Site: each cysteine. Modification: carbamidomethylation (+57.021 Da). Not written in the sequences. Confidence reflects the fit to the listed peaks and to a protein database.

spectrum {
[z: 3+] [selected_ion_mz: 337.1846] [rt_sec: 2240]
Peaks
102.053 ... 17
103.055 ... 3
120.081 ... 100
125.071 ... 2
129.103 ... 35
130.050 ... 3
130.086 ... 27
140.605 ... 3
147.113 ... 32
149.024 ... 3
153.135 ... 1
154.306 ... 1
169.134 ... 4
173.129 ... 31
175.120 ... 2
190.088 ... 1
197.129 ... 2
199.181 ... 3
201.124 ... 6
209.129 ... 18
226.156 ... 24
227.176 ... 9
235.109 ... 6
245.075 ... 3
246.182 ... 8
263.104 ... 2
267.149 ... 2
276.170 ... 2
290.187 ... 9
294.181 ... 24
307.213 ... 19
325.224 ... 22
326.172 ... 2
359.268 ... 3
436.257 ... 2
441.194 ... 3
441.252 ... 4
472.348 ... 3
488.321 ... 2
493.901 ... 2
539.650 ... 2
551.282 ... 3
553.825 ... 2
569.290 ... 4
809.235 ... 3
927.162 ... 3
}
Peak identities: Imm-F (120.081) | y1-18 (129.103) | y1 (147.113) | y1-17 (130.086) | y2 (294.181) | b2 (226.156) | b3 (325.224) | b3-18 (307.213) | b2-17 (209.129) | int DF-28 (235.109) | b5 (569.290) | int PV-28 (169.134) | y3 (441.252) | b5-18 (551.282) | int ED (245.075) | int DF (263.104) | int PVE (326.172) | y2-18 (276.170) | b4-18 (436.257) | int PV (197.129)
Potential peptides:
1. KPVEDFFK, 0.99
Elemental formula: C49H72N10O13
Calculated mass: 1008.5280 Da
Bond coverage: 5 of 7
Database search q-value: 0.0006
Source protein: ABC transporter ATP-binding protein/permease (TPE_2805, S5ZRE3)
Precursor neutral mass: 1008.532 Da

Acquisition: Conditions of this sample: organism: Treponema pedis; material: cell pellet. Proteins were subjected to digestion with trypsin. Tandem mass spectra were obtained on Q Exactive.